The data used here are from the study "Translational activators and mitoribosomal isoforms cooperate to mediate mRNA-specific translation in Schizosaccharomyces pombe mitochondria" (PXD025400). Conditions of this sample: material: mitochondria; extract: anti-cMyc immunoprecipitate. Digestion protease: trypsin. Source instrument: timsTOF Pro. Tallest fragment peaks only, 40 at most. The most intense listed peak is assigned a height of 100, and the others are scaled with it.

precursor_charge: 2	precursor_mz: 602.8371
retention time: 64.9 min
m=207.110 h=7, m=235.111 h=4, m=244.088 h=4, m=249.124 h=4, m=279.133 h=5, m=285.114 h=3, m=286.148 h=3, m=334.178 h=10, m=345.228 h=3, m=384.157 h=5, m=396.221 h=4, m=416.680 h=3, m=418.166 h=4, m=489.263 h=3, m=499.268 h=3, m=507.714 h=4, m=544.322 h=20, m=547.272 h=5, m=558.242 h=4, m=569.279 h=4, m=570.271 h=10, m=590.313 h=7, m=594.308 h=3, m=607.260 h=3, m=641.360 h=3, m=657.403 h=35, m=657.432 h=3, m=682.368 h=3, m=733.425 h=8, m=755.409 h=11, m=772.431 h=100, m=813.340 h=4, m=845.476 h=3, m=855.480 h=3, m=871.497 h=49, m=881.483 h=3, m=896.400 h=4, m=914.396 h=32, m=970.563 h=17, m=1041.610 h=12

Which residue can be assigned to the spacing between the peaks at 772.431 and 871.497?
Delta = 99.066; match: valine (V) (residue mass 99.068).

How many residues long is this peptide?
The peptide is 10 residues long.

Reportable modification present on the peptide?
Nope.

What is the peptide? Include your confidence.
YAVVDILQQR
Estimated confidence: 99%

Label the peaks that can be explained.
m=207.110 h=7 [a2], m=235.111 h=4 [b2], m=244.088 h=4 [unknown], m=249.124 h=4 [unknown], m=279.133 h=5 [unknown], m=285.114 h=3 [unknown], m=286.148 h=3 [y2-17], m=334.178 h=10 [b3], m=345.228 h=3 [unknown], m=384.157 h=5 [unknown], m=396.221 h=4 [unknown], m=416.680 h=3 [unknown], m=418.166 h=4 [unknown], m=489.263 h=3 [unknown], m=499.268 h=3 [unknown], m=507.714 h=4 [unknown], m=544.322 h=20 [y4], m=547.272 h=5 [unknown], m=558.242 h=4 [unknown], m=569.279 h=4 [unknown], m=570.271 h=10 [unknown], m=590.313 h=7 [unknown], m=594.308 h=3 [unknown], m=607.260 h=3 [unknown], m=641.360 h=3 [unknown], m=657.403 h=35 [y5], m=657.432 h=3 [unknown], m=682.368 h=3 [unknown], m=733.425 h=8 [unknown], m=755.409 h=11 [y6-17], m=772.431 h=100 [y6], m=813.340 h=4 [unknown], m=845.476 h=3 [unknown], m=855.480 h=3 [unknown], m=871.497 h=49 [y7], m=881.483 h=3 [unknown], m=896.400 h=4 [unknown], m=914.396 h=32 [unknown], m=970.563 h=17 [y8], m=1041.610 h=12 [y9]

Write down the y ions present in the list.
y4, y5, y6, y7, y8 and y9.

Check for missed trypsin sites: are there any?
Missed sites: 0.